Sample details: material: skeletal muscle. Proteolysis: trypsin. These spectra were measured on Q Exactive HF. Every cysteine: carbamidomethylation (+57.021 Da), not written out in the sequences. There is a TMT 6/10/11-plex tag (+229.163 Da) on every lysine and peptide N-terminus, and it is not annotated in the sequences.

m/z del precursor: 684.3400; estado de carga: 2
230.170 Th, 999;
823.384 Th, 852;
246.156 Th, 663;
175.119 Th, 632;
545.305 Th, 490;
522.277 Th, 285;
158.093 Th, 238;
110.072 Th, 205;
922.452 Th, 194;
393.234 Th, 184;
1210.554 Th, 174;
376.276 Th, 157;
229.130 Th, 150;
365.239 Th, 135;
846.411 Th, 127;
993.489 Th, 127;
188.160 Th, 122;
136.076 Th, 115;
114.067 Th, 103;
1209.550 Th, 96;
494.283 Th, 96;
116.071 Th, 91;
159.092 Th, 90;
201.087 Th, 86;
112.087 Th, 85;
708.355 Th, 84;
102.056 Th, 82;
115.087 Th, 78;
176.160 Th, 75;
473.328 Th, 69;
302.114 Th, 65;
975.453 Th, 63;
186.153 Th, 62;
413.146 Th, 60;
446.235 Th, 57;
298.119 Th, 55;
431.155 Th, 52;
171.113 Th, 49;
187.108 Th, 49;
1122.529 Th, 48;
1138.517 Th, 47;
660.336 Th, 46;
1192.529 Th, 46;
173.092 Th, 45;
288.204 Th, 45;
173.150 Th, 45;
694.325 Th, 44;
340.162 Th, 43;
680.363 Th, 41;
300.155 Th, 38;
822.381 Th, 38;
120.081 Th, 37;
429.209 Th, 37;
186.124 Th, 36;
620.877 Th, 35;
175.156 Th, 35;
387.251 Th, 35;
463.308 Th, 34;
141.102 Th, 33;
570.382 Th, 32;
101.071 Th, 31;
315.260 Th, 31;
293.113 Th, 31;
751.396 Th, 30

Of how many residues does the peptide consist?
Residue count: 9.

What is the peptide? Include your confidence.
YEWDVAEAR
Confidence: fairly high, 90%

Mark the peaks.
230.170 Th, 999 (whole tag);
823.384 Th, 852 (b4);
246.156 Th, 663 (y2);
175.119 Th, 632 (y1);
545.305 Th, 490 (y5);
522.277 Th, 285 (b2);
158.093 Th, 238 (y1-NH3);
110.072 Th, 205 (n/a);
922.452 Th, 194 (b5);
393.234 Th, 184 (b1);
1210.554 Th, 174 (n/a);
376.276 Th, 157 (n/a);
229.130 Th, 150 (y2-NH3);
365.239 Th, 135 (a1);
846.411 Th, 127 (y7);
993.489 Th, 127 (b6);
188.160 Th, 122 (n/a);
136.076 Th, 115 (immonium Y);
114.067 Th, 103 (n/a);
1209.550 Th, 96 (n/a);
494.283 Th, 96 (a2);
116.071 Th, 91 (n/a);
159.092 Th, 90 (immonium W);
201.087 Th, 86 (AE internal);
112.087 Th, 85 (immonium R-NH3);
708.355 Th, 84 (b3);
102.056 Th, 82 (immonium E);
115.087 Th, 78 (n/a);
176.160 Th, 75 (n/a);
473.328 Th, 69 (n/a);
302.114 Th, 65 (WD internal);
975.453 Th, 63 (y8);
186.153 Th, 62 (n/a);
413.146 Th, 60 (EWD-H2O internal);
446.235 Th, 57 (y4);
298.119 Th, 55 (n/a);
431.155 Th, 52 (EWD internal);
171.113 Th, 49 (VA internal);
187.108 Th, 49 (n/a);
1122.529 Th, 48 (b7);
1138.517 Th, 47 (n/a);
660.336 Th, 46 (y6);
1192.529 Th, 46 (n/a);
173.092 Th, 45 (AE-CO internal);
288.204 Th, 45 (n/a);
173.150 Th, 45 (n/a);
694.325 Th, 44 (n/a);
340.162 Th, 43 (n/a);
680.363 Th, 41 (a3);
300.155 Th, 38 (VAE internal);
822.381 Th, 38 (n/a);
120.081 Th, 37 (n/a);
429.209 Th, 37 (y4-NH3);
186.124 Th, 36 (n/a);
620.877 Th, 35 (n/a);
175.156 Th, 35 (n/a);
387.251 Th, 35 (n/a);
463.308 Th, 34 (n/a);
141.102 Th, 33 (n/a);
570.382 Th, 32 (n/a);
101.071 Th, 31 (n/a);
315.260 Th, 31 (n/a);
293.113 Th, 31 (n/a);
751.396 Th, 30 (n/a)